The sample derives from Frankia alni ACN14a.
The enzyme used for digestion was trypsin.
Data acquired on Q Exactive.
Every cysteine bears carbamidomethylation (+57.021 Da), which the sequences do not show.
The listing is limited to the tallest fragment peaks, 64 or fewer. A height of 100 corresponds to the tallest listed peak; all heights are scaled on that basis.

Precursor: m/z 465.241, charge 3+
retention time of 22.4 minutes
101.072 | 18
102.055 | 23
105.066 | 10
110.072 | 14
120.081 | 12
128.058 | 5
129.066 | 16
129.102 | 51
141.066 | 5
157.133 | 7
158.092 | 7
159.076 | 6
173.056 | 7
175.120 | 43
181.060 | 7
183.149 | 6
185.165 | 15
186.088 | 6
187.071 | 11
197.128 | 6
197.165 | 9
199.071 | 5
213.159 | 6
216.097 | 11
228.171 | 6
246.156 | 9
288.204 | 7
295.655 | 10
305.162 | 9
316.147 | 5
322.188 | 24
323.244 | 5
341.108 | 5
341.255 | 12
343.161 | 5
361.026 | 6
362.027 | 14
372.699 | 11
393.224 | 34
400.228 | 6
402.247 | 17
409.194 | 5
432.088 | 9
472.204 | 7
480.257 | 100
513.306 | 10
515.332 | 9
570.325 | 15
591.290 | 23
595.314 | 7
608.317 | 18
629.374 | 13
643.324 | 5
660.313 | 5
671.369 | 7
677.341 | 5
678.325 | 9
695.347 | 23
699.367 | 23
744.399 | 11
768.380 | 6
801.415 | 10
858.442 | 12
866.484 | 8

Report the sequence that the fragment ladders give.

Precursor m/z 465.241, charge 3+, neutral mass 1392.701 Da.

Stepping through the y ions from the C-terminus, beginning from water plus a proton (19.018):
y1 175.120: +156.102 = R
y2 322.188: +147.068 = F
y3 393.224: +71.036 = A
y4 480.257: +87.033 = S
y5 608.317: +128.060 = Q
y6 695.347: +87.030 = S
Subtract the last y ion from the whole peptide (MH+): 698.36 = a gap (residues unknown)

b ions: N-terminus first, starting mass one proton (1.007):
b2 228.171: +227.164 = a gap, perhaps K + V
b3 341.255: +113.084 = L/I
b5 513.306: +172.051 = a gap, perhaps D + G
b6 570.325: +57.019 = G
b7 699.367: +129.042 = E

What the steps support is [227.164]L[172.051]GESQSAFR; they leave the rest open. Leu and Ile weigh the same, so both are written L.

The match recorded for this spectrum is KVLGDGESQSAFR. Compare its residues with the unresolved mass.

227.164 Da is KV, whose residues add up to 227.163.
172.051 Da is GD, whose residues add up to 172.048.
Its calculated mass is 1392.700 Da, and the precursor gives 1392.701.

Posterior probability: 0.99
Peak assignments: {"101.072": "Q immonium", "102.055": "E immonium", "120.081": "F immonium", "141.066": "int. SA-H2O", "158.092": "y1-NH3+", "159.076": "int. SA", "173.056": "int. GD", "175.120": "y1+", "185.165": "int. VL-CO", "187.071": "int. GE", "213.159": "int. VL", "216.097": "int. SQ", "228.171": "b2+", "295.655": "y5-H2O++", "305.162": "y2-NH3+", "322.188": "y2+", "323.244": "b3-H2O+", "341.255": "b3+", "343.161": "int. LGDG", "393.224": "y3+", "480.257": "y4+", "513.306": "b5+", "570.325": "b6+", "591.290": "y5-NH3+", "608.317": "y5+", "671.369": "a7+", "677.341": "y6-H2O+", "678.325": "y6-NH3+", "695.347": "y6+", "699.367": "b7+"}